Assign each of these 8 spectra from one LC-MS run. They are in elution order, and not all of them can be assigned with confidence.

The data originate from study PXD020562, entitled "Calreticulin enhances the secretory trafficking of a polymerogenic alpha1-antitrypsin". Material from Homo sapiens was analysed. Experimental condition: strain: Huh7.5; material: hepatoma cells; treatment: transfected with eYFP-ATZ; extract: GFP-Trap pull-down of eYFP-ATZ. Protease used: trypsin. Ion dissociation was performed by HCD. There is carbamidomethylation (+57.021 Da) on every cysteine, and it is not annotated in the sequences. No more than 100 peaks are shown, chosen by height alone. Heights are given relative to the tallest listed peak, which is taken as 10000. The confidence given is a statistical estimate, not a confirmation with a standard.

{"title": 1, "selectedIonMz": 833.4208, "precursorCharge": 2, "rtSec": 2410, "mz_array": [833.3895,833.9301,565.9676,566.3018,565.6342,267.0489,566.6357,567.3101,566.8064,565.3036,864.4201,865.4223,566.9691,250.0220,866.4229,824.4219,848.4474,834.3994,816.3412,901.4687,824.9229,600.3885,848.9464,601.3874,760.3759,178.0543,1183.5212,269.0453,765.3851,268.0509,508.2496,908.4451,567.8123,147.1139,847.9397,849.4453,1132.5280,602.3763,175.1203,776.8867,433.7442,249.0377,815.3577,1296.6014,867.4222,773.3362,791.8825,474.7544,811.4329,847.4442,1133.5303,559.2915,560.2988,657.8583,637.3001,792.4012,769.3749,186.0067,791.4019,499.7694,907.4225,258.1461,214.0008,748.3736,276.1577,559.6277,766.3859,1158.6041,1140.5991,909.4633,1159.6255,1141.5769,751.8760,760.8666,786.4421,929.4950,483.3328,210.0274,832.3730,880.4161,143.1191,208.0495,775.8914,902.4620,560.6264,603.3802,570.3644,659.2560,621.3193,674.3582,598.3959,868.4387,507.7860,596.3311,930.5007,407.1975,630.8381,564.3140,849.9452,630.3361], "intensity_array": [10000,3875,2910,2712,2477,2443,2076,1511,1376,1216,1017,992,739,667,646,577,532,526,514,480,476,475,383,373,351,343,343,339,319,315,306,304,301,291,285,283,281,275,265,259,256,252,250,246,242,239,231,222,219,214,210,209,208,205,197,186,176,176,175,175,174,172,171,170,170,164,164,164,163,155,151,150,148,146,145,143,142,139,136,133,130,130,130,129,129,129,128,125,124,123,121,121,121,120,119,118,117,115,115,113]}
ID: LGGK[Methyl]LSSEDKETMEK
Match confidence: 85%
Other possibilities: anything else 15%
Elemental formula: C69H120N18O27S; Monoisotopic mass: 1664.8291 Da; Precursor error: -1.2 ppm; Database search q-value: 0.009; Neutral mass: 1664.827 Da; Stretches of unproven order: G3-K4, S7-E8, K10-E11
What each peak is: precursor-18^2 = 824.4219; b9 = 901.4687; precursor-18^2 iso1 = 824.9229; b14^2 = 760.3759; y10 = 1183.5212; y6 = 765.3851; y4 = 508.2496; y1 = 147.1139; y14^2 = 776.8867; y11 = 1296.6014; y2-18 = 258.1461; y13^2 = 748.3736; y2 = 276.1577; y6 iso1 = 766.3859; b11 = 1158.6041; b11-18 = 1140.5991; b11-17 = 1141.5769; b8 = 786.4421; b5 = 483.3328; y7 = 880.4161; a2 = 143.1191; b6 = 570.3644; b12-18^2 = 621.3193; y3 = 407.1975; b12^2 iso1 = 630.8381; b12^2 = 630.3361

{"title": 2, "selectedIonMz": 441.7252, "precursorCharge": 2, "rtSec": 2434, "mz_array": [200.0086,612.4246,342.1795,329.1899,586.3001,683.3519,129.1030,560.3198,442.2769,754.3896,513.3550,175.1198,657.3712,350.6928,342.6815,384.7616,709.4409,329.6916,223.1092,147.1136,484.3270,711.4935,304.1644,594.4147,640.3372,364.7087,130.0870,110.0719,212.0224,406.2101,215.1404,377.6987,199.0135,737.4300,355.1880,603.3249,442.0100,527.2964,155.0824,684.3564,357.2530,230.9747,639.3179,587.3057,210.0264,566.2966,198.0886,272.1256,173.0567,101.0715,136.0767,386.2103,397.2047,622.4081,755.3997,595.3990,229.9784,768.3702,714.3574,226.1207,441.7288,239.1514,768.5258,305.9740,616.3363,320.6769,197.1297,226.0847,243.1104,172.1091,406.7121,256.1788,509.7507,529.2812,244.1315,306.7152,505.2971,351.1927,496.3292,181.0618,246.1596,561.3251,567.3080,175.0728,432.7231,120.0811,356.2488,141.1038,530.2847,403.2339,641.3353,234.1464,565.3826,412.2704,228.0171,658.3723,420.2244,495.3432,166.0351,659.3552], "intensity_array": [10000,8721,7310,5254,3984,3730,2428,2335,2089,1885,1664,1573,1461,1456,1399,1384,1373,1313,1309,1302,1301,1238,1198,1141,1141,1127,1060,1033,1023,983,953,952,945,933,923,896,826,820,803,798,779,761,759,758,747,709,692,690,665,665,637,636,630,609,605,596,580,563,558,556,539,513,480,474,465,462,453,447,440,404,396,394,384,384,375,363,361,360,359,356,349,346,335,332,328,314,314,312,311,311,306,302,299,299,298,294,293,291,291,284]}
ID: QNRSYSK
Match confidence: 55%
Other possibilities: anything else 45%
Neutral mass: 881.436 Da
What each peak is: y1-18 = 129.1030; y6 = 754.3896; y1 = 147.1136; y1-17 = 130.0870; y6^2 = 377.6987; a1 = 101.0715; imm(Y) = 136.0767; y6 iso1 = 755.3997; precursor^2 = 441.7288; y5^2 = 320.6769; b2-17 = 226.0847; b2 = 243.1104; precursor-18^2 = 432.7231; y2 = 234.1464

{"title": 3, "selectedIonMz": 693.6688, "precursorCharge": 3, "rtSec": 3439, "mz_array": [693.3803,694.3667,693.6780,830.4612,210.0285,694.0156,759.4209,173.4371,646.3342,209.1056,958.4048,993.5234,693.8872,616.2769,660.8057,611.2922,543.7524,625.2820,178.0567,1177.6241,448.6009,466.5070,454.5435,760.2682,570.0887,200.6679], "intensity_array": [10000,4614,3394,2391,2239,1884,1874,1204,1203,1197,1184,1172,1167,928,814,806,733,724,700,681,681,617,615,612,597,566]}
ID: no reliable match
Neutral mass: 2077.985 Da

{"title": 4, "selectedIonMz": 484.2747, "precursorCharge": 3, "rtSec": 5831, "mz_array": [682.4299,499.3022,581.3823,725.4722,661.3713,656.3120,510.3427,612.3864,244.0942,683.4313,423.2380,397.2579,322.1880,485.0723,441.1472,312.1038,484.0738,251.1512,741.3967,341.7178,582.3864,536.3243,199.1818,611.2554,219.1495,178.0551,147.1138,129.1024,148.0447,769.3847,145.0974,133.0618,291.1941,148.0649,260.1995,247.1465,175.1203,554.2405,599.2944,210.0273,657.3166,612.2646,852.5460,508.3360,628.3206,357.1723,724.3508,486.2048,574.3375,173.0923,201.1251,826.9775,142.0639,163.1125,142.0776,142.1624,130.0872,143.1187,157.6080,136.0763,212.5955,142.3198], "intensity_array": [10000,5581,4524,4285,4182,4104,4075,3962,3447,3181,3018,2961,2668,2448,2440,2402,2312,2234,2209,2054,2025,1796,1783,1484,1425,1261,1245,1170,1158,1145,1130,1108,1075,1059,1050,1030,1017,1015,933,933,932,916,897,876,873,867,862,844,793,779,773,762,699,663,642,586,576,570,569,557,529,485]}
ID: CK[Crotonyl]ELGITALHIK
Match confidence: 85%
Other possibilities: anything else 15%
Elemental formula: C65H111N17O18S; Monoisotopic mass: 1449.8014 Da; Precursor error: +0.6 ppm; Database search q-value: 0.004; Neutral mass: 1449.802 Da; Stretches of unproven order: C1-E3
What each peak is: y6 = 682.4299; y5 = 581.3823; b5 = 656.3120; y4 = 510.3427; y6 iso1 = 683.4313; internal TALH = 423.2380; y3 = 397.2579; internal ALH = 322.1880; y6^2 = 341.7178; y5 iso1 = 582.3864; y1 = 147.1138; y1-18 = 129.1024; y5^2 = 291.1941; y2 = 260.1995; b4 = 599.2944; b5 iso1 = 657.3166; a5 = 628.3206; b3 = 486.2048; y1-17 = 130.0872

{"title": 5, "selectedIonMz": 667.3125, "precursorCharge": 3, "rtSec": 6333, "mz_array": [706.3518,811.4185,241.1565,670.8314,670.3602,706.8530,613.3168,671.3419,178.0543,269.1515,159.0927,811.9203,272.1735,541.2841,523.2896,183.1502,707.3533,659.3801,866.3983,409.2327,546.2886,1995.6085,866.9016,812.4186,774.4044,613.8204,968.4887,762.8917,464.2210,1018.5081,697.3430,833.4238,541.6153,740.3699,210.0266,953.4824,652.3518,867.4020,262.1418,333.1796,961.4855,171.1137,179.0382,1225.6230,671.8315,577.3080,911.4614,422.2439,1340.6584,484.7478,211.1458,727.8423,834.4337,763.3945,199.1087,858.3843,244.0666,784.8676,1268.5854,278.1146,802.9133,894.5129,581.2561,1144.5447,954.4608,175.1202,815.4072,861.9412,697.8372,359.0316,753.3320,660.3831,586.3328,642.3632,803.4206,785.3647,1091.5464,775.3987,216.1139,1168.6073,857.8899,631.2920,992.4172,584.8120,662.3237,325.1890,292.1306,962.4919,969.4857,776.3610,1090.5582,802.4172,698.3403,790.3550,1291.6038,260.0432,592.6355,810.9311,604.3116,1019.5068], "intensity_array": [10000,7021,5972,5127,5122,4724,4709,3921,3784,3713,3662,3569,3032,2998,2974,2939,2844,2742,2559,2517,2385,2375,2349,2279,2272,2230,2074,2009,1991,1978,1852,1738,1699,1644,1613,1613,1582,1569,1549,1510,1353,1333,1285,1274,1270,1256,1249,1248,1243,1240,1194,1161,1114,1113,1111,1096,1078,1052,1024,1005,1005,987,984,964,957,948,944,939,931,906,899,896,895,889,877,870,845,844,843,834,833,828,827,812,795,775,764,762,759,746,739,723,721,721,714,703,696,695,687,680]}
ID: [Delta:H(2)C(2)]-LEYNYNSHNVYIMADK
Match confidence: 65%
Other possibilities: anything else 35%
Neutral mass: 1998.916 Da
What each peak is: a2 = 241.1565; b2 = 269.1515; y14^2 = 866.3983; y14^2 iso1 = 866.9016; y4 = 464.2210; y6 = 740.3699; y8 = 953.4824; y14^2 iso2 = 867.4020; y2 = 262.1418; y3 = 333.1796; y5 = 577.3080; y12^2 = 727.8423; y14-17^2 iso1 = 858.3843; y13^2 = 784.8676; b9^2 = 581.2561; y13^2 iso1 = 785.3647; y14-17^2 = 857.8899; y13-17^2 = 776.3610

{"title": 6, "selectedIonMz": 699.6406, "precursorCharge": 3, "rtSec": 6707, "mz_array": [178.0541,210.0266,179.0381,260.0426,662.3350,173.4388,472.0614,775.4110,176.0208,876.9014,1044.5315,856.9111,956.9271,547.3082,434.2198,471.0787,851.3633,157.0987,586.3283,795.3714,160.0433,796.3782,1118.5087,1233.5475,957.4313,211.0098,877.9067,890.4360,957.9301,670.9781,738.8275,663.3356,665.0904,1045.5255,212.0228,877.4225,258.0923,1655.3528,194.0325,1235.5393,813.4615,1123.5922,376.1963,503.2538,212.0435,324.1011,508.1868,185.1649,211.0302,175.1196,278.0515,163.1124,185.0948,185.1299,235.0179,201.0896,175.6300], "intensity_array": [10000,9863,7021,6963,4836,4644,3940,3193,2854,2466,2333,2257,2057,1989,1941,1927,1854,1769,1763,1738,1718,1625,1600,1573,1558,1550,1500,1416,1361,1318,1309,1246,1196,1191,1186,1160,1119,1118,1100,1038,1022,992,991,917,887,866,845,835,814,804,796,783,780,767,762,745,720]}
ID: none found
Neutral mass: 2095.900 Da

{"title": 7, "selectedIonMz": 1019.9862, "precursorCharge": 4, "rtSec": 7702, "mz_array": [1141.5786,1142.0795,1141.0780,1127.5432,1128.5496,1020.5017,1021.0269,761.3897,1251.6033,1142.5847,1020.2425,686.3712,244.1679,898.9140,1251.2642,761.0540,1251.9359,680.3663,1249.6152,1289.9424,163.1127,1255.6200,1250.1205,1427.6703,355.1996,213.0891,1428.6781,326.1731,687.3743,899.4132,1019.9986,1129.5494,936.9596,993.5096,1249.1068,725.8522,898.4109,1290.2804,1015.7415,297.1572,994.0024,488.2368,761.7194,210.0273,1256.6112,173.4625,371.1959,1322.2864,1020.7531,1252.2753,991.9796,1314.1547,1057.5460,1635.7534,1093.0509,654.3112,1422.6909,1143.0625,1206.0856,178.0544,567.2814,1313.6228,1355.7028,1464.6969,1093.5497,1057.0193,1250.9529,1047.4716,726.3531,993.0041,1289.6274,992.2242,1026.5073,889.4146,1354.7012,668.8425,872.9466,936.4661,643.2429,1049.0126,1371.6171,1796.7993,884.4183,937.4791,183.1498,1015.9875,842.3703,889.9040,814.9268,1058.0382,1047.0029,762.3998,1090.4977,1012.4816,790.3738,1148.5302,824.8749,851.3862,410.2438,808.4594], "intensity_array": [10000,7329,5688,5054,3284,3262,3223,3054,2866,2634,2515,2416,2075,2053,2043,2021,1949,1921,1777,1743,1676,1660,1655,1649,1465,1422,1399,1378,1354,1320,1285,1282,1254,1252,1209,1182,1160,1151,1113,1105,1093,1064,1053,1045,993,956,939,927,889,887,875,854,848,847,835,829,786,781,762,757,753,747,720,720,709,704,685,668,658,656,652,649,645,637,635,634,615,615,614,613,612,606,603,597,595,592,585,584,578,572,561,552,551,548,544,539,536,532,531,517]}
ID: IPDPSAVKPEDWDESEPAQIEDSSVVKPAGWLDDEPK with an M+1 precursor
Match confidence: 85%
Other possibilities: anything else 15%
Elemental formula: C180H271N43O65; Monoisotopic mass: 4074.9222 Da; Neutral mass: 4075.916 Da (M+1 peak); Stretches of unproven order: I1-D3, P4-V7, P9-D13, S15-E16, P17-A18, E21-V25, V26-K27, P28-D33, D34-E35, P36-K37
What each peak is: y21^2 iso1 = 1141.5786; y21^2 iso2 = 1142.0795; y21^2 = 1141.0780; y10 = 1127.5432; y10 iso1 = 1128.5496; y21^3 iso1 = 761.3897; y21^2 iso3 = 1142.5847; y2 = 244.1679; b16^2 iso1 = 898.9140; y21^3 = 761.0540; b7 = 680.3663; y23^2 iso1 = 1249.6152; y23^2 iso2 = 1250.1205; y3-18 = 355.1996; b3 = 326.1731; b16^2 iso2 = 899.4132; y10 iso2 = 1129.5494; y17^2 iso1 = 936.9596; y18^2 iso1 = 993.5096; y23^2 = 1249.1068; b13^2 = 725.8522; b16^2 = 898.4109; internal PAQ = 297.1572; y18^2 iso2 = 994.0024; y4 = 488.2368; y21^3 iso2 = 761.7194; internal QIE = 371.1959; internal PAQIED = 654.3112; internal PDPSAV = 567.2814; y24^2 = 1313.6228; y12 iso1 = 1355.7028; y19^2 = 1057.0193; y34^3 = 1250.9529; b13^2 iso1 = 726.3531; y18^2 = 993.0041; b16-18^2 = 889.4146; y12 = 1354.7012; y12-18^2 = 668.8425; y17^2 = 936.4661; internal PEDWD = 643.2429; y7-18 = 884.4183; a2 = 183.1498; b16-17^2 = 889.9040; y9-18 = 1012.4816; b14^2 = 790.3738; b15-18^2 = 824.8749; internal PAQI = 410.2438; b8 = 808.4594

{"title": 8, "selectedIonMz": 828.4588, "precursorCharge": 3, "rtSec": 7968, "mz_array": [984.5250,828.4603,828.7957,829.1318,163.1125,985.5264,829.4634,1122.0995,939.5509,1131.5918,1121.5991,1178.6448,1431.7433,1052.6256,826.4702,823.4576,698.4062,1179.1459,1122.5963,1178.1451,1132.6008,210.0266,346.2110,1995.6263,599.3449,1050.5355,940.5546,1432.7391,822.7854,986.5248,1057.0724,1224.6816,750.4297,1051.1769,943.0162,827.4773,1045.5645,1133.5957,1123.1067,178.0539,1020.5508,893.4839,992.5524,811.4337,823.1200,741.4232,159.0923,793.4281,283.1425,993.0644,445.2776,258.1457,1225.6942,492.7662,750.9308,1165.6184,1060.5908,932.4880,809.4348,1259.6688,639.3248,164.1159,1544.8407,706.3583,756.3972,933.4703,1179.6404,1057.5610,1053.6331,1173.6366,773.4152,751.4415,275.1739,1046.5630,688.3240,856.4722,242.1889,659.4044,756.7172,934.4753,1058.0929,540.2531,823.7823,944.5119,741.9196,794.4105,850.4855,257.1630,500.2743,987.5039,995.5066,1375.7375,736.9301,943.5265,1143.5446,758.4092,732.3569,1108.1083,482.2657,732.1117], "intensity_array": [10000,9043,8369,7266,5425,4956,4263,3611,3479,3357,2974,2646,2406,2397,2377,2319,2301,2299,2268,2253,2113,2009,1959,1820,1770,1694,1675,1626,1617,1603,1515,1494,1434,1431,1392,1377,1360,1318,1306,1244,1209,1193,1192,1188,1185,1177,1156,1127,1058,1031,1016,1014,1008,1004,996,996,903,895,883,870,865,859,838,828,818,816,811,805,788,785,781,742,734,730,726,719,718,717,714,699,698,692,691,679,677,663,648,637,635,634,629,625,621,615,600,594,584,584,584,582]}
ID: no peptide assigned
Neutral mass: 2482.355 Da